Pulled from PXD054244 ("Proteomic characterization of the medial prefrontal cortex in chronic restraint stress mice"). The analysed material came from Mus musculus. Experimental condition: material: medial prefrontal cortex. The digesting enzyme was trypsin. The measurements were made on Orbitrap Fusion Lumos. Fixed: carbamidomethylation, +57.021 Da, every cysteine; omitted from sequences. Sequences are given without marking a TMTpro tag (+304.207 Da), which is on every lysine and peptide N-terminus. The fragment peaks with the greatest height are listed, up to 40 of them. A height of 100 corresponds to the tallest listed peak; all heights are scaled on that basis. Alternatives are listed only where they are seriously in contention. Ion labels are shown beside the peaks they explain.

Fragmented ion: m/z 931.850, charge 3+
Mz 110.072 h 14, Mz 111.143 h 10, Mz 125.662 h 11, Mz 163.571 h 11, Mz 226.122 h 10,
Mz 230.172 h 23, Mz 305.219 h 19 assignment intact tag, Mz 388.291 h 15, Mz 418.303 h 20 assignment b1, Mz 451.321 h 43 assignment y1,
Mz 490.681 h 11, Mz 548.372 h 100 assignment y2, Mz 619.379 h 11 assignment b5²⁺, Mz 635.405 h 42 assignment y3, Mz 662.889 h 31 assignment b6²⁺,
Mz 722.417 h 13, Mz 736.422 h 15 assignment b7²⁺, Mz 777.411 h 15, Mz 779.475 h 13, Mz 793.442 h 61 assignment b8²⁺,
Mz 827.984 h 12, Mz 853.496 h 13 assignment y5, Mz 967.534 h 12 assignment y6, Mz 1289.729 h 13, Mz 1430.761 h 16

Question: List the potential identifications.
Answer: LKEEESFNIQNSMSPK 99%

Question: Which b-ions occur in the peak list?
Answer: b1, b5, b6, b7 and b8.

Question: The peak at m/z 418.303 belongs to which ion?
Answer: mz=418.303; ion=b1; description=the first residue (L), charge 1+

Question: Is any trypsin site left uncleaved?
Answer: 1, C-terminal to K2.

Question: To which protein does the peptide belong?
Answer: Chondroitin sulfate proteoglycan 5 (Cspg5, Q71M36), residues 530 to 545.